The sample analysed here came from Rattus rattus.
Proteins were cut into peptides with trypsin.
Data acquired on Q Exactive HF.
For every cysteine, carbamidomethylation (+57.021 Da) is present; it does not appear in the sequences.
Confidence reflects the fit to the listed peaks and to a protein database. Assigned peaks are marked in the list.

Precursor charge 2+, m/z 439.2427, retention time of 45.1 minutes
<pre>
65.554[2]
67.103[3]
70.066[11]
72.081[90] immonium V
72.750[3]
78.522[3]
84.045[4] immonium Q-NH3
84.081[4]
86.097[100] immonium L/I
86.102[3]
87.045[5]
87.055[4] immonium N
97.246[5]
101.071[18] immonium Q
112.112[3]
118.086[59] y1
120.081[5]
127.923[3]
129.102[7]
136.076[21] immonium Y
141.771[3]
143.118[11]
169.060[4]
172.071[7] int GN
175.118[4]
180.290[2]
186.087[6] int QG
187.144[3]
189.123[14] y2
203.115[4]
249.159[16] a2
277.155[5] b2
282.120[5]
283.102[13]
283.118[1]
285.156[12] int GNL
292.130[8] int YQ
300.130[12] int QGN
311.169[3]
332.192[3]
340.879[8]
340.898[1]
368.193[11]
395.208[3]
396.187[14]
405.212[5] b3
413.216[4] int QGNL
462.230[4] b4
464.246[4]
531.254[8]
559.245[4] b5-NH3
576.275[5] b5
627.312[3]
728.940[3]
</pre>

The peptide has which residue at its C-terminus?
That is valine (V).

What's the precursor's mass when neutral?
Result 876.471 Da; calc: (m/z − 1.00728) × 2.

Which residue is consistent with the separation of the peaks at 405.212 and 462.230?
The step is 57.018; glycine (G) has residue mass 57.021 and matches it.

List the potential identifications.
LYQGNLAV (firm)